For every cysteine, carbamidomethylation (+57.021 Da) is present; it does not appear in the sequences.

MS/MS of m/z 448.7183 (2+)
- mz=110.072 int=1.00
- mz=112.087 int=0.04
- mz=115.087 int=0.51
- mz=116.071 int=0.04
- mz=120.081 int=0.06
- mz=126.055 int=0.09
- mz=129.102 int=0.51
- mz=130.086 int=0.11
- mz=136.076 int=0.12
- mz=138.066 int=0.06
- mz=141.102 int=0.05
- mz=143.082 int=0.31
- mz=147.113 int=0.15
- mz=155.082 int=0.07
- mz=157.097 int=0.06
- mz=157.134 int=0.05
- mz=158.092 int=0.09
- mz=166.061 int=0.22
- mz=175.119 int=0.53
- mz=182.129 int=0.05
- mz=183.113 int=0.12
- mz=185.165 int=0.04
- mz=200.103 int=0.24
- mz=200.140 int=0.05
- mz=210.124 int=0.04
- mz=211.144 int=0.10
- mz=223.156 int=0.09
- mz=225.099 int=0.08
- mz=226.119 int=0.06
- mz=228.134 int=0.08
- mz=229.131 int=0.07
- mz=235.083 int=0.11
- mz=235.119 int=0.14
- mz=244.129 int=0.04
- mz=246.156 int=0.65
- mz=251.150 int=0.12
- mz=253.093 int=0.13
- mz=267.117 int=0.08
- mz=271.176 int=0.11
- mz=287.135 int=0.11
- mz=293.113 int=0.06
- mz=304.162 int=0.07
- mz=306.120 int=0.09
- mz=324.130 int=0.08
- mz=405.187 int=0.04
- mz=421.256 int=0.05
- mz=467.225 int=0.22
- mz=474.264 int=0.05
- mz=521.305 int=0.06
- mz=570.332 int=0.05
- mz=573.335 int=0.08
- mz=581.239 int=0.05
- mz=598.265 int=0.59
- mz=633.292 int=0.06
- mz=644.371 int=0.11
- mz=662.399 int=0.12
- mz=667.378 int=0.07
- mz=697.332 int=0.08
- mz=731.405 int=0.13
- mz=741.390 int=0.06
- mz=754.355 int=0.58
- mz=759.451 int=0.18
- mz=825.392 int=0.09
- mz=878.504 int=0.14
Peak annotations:
m/z 112.09: imm. R-NH3
m/z 115.09: a2
m/z 136.08: imm. Y
m/z 143.08: b2
m/z 158.09: y1-NH3
m/z 175.12: y1
m/z 200.10: b3
m/z 228.13: AGV internal
m/z 287.14: y2-NH3
m/z 304.16: y2
m/z 467.23: y3
m/z 581.24: y4-NH3
m/z 598.27: y4
m/z 697.33: y5
m/z 754.36: y6
m/z 825.39: y7
Possible sequences:
1. AAGVMYER: secure
Calculated monoisotopic mass: 895.4222 Da | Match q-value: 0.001 | Protein's organism: Spodoptera frugiperda

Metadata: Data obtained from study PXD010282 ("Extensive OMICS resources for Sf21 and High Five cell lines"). Organisms in this study: Spodoptera frugiperda and Trichoplusia ni. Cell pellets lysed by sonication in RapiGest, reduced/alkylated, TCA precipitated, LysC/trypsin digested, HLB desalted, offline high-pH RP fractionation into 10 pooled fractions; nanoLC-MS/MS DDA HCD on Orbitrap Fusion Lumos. Proteolytic enzyme: trypsin. Note that fragments of known charge are reported as if singly charged.